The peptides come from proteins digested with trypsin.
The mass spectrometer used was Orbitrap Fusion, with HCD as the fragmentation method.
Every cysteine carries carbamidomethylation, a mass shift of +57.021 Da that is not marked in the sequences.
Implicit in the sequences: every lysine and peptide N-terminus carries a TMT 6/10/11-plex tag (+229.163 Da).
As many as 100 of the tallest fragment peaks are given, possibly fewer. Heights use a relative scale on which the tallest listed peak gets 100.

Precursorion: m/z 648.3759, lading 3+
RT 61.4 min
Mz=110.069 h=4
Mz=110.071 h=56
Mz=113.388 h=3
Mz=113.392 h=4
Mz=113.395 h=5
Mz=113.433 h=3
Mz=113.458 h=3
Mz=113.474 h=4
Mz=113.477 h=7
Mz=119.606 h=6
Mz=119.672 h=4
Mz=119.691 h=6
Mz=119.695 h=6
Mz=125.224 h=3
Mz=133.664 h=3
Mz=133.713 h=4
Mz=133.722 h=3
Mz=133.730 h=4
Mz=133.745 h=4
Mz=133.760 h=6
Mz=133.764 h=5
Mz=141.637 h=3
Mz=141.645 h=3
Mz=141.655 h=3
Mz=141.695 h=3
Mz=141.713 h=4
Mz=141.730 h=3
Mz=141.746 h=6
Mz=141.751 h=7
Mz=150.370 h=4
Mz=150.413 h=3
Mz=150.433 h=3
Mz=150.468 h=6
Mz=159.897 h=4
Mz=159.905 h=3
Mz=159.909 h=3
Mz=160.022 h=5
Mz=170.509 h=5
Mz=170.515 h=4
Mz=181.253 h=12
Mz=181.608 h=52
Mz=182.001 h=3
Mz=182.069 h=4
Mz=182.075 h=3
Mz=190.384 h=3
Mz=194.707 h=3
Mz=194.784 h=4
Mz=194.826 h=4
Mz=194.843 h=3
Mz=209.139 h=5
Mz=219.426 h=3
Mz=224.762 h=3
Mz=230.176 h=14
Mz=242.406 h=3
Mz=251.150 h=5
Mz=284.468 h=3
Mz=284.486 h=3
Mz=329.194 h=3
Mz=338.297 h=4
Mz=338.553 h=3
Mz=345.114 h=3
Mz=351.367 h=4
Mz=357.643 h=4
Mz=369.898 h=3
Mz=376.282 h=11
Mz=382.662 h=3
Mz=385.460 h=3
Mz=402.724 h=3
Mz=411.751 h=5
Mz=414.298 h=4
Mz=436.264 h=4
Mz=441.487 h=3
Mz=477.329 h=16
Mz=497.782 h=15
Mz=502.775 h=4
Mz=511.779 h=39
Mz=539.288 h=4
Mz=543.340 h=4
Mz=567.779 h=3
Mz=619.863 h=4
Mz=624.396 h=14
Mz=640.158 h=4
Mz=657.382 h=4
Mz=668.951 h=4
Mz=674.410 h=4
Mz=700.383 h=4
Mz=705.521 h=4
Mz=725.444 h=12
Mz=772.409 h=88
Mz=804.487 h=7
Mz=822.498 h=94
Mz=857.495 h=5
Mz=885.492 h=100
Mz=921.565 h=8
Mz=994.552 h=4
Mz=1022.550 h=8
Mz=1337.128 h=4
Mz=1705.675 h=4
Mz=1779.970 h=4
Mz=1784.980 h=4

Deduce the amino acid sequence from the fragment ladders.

Neutral mass 1942.106 Da (precursor m/z 648.3759, 3+).

From a start of water plus a proton (19.018), the y ions read from the C-terminal end:
y1 376.282: +357.264 = K(+229.16)
y2 477.329: +101.047 = T
y3 624.396: +147.067 = F
y4 725.444: +101.048 = T
y5 822.498: +97.054 = P
y6 921.565: +99.067 = V
Delta (MH+ - last y): 1021.55 = a gap, not read here

Start at 1.007 (a proton) and follow the b series from the N-terminus:
b2 414.298: +413.291 = a gap (could be A + L/I, after taking off the terminal +229.16, in either order)
b3 543.340: +129.042 = E
b4 657.382: +114.042 = N
b5 772.409: +115.027 = D
b6 885.492: +113.083 = L/I
b7 1022.550: +137.058 = H

Result: [gap 413.291]ENDLHVPTFTK, incomplete where a mass is shown. I and L are not distinguished.

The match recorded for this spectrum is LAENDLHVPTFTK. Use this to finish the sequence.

Gap 413.291 -> [TMT6plex]-LA (413.284)
Total: 1942.093 Da calculated, 1942.106 Da from the precursor.

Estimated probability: 99%
Matched peaks: immonium H 110.071, LH internal 251.150, y(1)+ 376.282, y(5)++ 411.751, b(2)+ 414.298, y(2)+ 477.329, b(7)-H2O++ 502.775, b(7)++ 511.779, b(3)+ 543.340, y(3)+ 624.396, b(4)+ 657.382, y(4)+ 725.444, b(5)+ 772.409, y(5)-H2O+ 804.487, y(5)+ 822.498, a(6)+ 857.495, b(6)+ 885.492, y(6)+ 921.565, a(7)+ 994.552, b(7)+ 1022.550